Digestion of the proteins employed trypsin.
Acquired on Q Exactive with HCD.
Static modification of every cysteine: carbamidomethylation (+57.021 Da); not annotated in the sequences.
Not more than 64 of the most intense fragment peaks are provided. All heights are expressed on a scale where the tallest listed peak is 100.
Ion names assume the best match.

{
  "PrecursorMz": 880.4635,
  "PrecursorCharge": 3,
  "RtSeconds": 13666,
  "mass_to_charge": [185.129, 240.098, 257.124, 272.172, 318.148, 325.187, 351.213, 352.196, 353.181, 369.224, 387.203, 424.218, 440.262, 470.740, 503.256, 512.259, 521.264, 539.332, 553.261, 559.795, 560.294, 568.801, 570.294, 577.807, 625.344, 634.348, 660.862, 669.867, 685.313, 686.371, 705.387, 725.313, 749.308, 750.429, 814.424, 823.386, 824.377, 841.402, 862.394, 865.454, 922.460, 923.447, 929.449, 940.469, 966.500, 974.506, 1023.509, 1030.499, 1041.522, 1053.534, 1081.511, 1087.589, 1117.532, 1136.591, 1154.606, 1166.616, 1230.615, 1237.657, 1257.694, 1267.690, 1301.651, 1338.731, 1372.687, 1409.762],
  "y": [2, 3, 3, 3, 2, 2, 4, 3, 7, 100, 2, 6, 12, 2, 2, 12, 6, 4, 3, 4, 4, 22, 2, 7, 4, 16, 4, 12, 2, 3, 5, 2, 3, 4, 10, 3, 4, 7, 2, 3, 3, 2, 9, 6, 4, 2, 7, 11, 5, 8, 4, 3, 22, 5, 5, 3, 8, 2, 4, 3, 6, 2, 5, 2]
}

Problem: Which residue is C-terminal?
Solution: Arginine, symbol R.

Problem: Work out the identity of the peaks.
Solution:
y2 +PR 272.172
y3 +P 369.224
y4 +A 440.262
y5 +V 539.332
y6 +M[Oxidation] 686.371
y8 +GA 814.424
y9 +D 929.449
y10 +T 1030.499
y11 +S 1117.532
y12 +I 1230.615
y13 +A 1301.651
y14 +A 1372.687
b2 +QQ 257.124
b5 +LAE 570.294
b6 +D 685.313
b8 +GV 841.402
b9 +V 940.469
b10 +T 1041.522
b11 +I 1154.606
b12 +L 1267.690
b13 +A 1338.731
b14 +A 1409.762
y3-18 351.213
y8-64 750.429
y9-64 865.454
y10-64 966.500
y11-64 1053.534
y12-64 1166.616
y13-64 1237.657
b2-17 240.098
b3-18 352.196
b3-17 353.181
b4-17 424.218
b5-17 553.261
b7-17 725.313
b8-18 823.386
b8-17 824.377
b9-18 922.460
b9-17 923.447
b10-18 1023.509
b11-18 1136.591
int. LA 185.129
int. AM[Oxidation]V 318.148

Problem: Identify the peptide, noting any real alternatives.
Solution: QQLAEDGVVTILAAISTDGAM[Oxidation]VAPPR
Confidence: 99%